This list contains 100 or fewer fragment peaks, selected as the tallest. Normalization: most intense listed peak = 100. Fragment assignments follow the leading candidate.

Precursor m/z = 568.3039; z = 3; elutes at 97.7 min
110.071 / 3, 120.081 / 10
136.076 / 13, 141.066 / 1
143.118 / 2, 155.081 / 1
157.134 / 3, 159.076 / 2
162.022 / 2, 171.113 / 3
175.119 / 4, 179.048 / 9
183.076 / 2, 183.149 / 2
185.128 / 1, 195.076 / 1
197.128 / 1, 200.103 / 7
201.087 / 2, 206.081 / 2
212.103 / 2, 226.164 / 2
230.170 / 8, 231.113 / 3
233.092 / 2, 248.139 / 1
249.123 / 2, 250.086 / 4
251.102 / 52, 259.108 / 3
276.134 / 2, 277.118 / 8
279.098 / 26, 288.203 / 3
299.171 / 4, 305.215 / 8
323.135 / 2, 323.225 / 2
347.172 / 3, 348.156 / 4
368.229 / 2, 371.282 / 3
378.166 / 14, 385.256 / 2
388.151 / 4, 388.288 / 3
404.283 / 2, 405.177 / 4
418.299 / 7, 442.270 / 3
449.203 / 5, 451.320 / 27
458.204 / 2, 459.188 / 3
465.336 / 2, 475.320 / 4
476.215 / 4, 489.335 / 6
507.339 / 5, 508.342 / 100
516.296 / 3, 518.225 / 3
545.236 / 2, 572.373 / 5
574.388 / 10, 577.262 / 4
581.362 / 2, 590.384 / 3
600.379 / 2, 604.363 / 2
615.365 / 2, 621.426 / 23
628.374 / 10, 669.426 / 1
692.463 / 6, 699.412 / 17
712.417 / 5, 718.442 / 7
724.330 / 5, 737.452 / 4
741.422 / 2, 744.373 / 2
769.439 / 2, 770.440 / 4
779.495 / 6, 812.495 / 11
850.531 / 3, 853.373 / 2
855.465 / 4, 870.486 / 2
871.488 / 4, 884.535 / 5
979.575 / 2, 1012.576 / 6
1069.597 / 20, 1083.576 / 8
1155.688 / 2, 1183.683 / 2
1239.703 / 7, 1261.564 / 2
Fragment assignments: y1 (451.320), y1(2+) (226.164), y2 (508.342), y3 (621.426), y4 (692.463), y5 (779.495), y6 (850.531), y7 (979.575), b2 (279.098), b3 (378.166), b4 (449.203), b5 (577.262), b6 (724.330), b7 (853.373), a2 (251.102), int AS-18 (141.066), int VA-28 (143.118), int AL-28 (157.134), int AS (159.076), int VA (171.113), int EA-18 (183.076), int AL (185.128), int AQ (200.103), int EA (201.087), int QF-28 (248.139), int FE-28 (249.123), int FE-18 (259.108), int QF (276.134), int FE (277.118), int VAQ (299.171), int AQF (347.172), int FEA (348.156), int QFE (405.177), int AQFE (476.215), Imm-F (120.081), Imm-Y (136.076), intact tag (305.215)
Peptide: DYVAQFEASALGK[TMTpro]
How sure: 0.99
PTMs: a TMTpro tag on K13
Cleavages seen: 11 of 12
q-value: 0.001
Protein match: Apolipoprotein A-I (APOA1, P15497)
Residues: 51-63
Neutral mass: 1701.890 Da

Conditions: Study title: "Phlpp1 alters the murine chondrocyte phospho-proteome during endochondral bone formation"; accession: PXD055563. The sample was prepared from Mus musculus. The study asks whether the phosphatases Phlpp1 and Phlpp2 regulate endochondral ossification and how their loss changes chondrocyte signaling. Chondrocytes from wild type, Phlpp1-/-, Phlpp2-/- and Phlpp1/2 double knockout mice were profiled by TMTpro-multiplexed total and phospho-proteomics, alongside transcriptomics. Sample conditions: material: chondrocytes; extract: total protein (unenriched); fraction: 08. Digest: trypsin. Note that the instrument was Orbitrap Fusion Lumos.